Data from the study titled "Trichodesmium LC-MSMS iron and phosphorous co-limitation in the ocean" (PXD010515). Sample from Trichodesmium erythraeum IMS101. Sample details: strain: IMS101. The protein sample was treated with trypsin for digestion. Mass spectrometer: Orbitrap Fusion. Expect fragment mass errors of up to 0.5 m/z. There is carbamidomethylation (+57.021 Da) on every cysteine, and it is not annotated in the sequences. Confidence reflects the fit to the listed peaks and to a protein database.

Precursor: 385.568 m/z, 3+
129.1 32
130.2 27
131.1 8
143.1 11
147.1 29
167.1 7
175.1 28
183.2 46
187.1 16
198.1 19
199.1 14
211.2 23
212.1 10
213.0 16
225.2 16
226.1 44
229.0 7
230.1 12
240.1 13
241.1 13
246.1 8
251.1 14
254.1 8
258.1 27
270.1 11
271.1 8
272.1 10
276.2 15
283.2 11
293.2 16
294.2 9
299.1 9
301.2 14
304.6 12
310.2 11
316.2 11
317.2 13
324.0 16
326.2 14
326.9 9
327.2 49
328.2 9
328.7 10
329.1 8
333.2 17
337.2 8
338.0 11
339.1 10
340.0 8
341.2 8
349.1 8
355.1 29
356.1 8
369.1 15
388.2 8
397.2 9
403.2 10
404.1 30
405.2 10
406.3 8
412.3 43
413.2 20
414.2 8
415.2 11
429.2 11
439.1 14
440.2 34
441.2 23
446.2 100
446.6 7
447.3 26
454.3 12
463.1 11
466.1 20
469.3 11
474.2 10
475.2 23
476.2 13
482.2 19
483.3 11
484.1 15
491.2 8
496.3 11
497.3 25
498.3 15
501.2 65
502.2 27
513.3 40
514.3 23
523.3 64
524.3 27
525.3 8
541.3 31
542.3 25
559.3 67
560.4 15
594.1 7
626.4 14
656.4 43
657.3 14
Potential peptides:
* RLGITLPQEK - 0.99
Modifications: none
Formula: C51H91N15O15
Intensity explained: 18%
Organism: Trichodesmium erythraeum
Order not fixed by the main ion series: R1-L2, I4-T5
Peak assignments: [(147.1, "y1"), (276.2, "y2"), (404.1, "y3"), (501.2, "y4"), (270.1, "b2"), (327.2, "b3"), (541.3, "b5"), (310.2, "b3-17"), (129.1, "a1 or y1-18"), (440.2, "b4 or b8^2+"), (405.2, "y3 isotope"), (502.2, "y4 isotope")]